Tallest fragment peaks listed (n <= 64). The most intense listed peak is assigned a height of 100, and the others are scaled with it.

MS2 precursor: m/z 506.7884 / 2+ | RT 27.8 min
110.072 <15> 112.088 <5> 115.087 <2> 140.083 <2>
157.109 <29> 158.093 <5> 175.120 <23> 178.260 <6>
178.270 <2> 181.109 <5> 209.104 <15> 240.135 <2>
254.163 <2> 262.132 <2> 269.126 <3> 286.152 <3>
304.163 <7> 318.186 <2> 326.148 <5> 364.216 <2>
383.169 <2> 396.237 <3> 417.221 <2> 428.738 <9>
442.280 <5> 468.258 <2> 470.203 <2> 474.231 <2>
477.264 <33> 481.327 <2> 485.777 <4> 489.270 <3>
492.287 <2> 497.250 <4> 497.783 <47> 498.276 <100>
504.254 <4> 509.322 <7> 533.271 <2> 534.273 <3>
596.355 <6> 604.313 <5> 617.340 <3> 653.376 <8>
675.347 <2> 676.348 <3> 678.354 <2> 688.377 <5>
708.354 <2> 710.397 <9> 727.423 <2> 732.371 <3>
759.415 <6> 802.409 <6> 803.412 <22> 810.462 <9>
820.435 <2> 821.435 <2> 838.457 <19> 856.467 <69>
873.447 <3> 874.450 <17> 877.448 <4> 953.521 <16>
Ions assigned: 175.120 is y1 +R; 417.221 is y4 +GGQ; 504.254 is y5 +S; 617.340 is y6 +L; 688.377 is y7 +A; 759.415 is y8 +A; 856.467 is y9 +P; 428.738 is y9(2+); 254.163 is b2 +RP; 396.237 is b4 +AA; 509.322 is b5 +L; 596.355 is b6 +S; 653.376 is b7 +G; 710.397 is b8 +G; 838.457 is b9 +Q; 157.109 is y1-H2O; 158.093 is y1-NH3; 286.152 is y2-NH3; 318.186 is b7-H2O(2+); 821.435 is b9-NH3; 481.327 is a5; 810.462 is a9; 497.783 is prec-H2O(2+); 498.276 is prec-NH3(2+); 240.135 is int PAA; 112.088 is Imm-R-NH3
Proposed sequence: RPAALSGGQR
Reliability: 99%
Alternatives: none
Modified residues: none
Chemical formula: C41H73N17O13
Monoisotopic mass: 1011.5574 Da
Bond coverage: 9 of 9
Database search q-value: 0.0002
Neutral mass: 1011.562 Da
Residues the ladder does not order: none

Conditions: The sample originates from Rhizobium etli CFN 42. Conditions of this sample: strain: CFN42; material: bacteroids from root nodules; setting: symbiosis with Phaseolus vulgaris; time: 18 days post-inoculation. Peptides were produced with trypsin as the protease. Data were collected with HCD fragmentation on LTQ.